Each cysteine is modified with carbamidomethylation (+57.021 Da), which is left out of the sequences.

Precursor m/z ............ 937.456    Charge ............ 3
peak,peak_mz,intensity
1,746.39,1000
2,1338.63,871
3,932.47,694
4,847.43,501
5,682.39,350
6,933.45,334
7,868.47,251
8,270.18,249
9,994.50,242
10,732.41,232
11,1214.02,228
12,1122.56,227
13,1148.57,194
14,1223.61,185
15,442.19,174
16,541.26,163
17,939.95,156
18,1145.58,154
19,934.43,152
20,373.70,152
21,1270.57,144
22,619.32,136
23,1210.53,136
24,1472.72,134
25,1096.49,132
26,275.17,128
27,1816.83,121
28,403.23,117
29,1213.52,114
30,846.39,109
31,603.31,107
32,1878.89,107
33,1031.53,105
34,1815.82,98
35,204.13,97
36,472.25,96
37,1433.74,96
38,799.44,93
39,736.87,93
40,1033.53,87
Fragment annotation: 204.13 = y2, 275.17 = y3, 373.70 = y7^2, 403.23 = y4, 442.19 = internal-QTDP, 472.25 = b4, 541.26 = internal-PTENV, 619.32 = b5, 682.39 = y7-CH4SO, 732.41 = b6, 736.87 = y13^2, 746.39 = y7, 847.43 = b7, 868.47 = y8-CH4SO, 932.47 = y8, 939.95 = b16^2, 994.50 = b8, 1031.53 = y9, 1122.56 = b9, 1145.58 = y10, 1223.61 = b10, 1338.63 = b11, 1472.72 = y13, 1878.89 = b16
Sequence: DRTVFLDFQTDPTENVWPM[Oxidation]VQAGK 0.99
Elemental formula: C125H188N32O40S; Calculated mass: 2809.3381 Da; Measured neutral mass: 2809.346 Da; Order not fixed by the main ion series: D1-V4, P12-E14, P18-V20, G23-K24

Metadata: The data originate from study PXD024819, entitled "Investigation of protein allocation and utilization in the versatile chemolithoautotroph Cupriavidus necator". Species: Cupriavidus necator H16. Bead-beating lysis in urea/TEAB, DTT reduction, chloroacetamide alkylation, Lys-C and trypsin digestion, SPE cleanup; nanoLC C18 (50 cm) 90 min gradient on Q Exactive HF, data-dependent top-8 acquisition, label-free. Experimental condition: strain: H16 (DSM 428); genome: GCA_000009285.2; material: whole cells; setting: chemostat steady state; medium: minimal medium, ammonium limitation (fructose carbon source); dilution rate: 0.20 per hour. The protein sample was treated with trypsin for digestion. Fragmentation was carried out by HCD, with Q Exactive HF as the instrument.